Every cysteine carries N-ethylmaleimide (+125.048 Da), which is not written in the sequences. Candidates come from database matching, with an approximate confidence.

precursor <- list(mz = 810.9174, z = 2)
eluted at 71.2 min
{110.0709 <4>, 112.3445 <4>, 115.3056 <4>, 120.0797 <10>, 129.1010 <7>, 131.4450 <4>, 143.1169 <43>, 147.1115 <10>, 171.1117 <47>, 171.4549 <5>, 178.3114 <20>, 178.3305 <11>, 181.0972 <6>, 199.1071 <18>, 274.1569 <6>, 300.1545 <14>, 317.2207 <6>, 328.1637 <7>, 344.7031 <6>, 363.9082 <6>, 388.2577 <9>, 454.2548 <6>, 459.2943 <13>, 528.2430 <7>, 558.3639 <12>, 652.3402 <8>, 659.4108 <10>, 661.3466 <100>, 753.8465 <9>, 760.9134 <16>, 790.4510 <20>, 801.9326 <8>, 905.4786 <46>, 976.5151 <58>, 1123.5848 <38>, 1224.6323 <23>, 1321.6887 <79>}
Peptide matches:
#1 AVEPTFADMTVAAAVK - 99%
Modified residues: none
Formula: C72H117N17O23S
Monoisotopic mass: 1619.8229 Da
Precursor error: -1.6 ppm
Intensity explained: 82%
Cleavages seen: 13 of 15
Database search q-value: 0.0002
Residues whose order the peaks leave open: A1-V2, A14-V15
Labelled peaks: Imm-F = 120.0797; y1-H2O = 129.1010; a2 = 143.1169; y1 = 147.1115; b2 = 171.1117; int. PT-H2O = 181.0972; int. PT = 199.1071; b3 = 300.1545; y3 = 317.2207; y4 = 388.2577; y5 = 459.2943; y6 = 558.3639; y13-H2O++ = 652.3402; y7 = 659.4108; y13++ = 661.3466; y8 = 790.4510; y9 = 905.4786; y10 = 976.5151; y11 = 1123.5848; y12 = 1224.6323; y13 = 1321.6887

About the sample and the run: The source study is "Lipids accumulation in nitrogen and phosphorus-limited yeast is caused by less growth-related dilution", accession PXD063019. The study's record names Yarrowia lipolytica and Rhodotorula toruloides. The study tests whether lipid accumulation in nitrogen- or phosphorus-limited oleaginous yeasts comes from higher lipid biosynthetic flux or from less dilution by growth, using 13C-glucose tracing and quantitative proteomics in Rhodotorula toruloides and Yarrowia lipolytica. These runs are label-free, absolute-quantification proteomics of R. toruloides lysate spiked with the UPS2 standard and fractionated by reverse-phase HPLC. Experimental condition: strain: IFO0880; material: cells; method: label-free data-dependent acquisition, Orbitrap Fusion Lumos. Digestion enzyme: trypsin. The spectra were recorded with HCD fragmentation.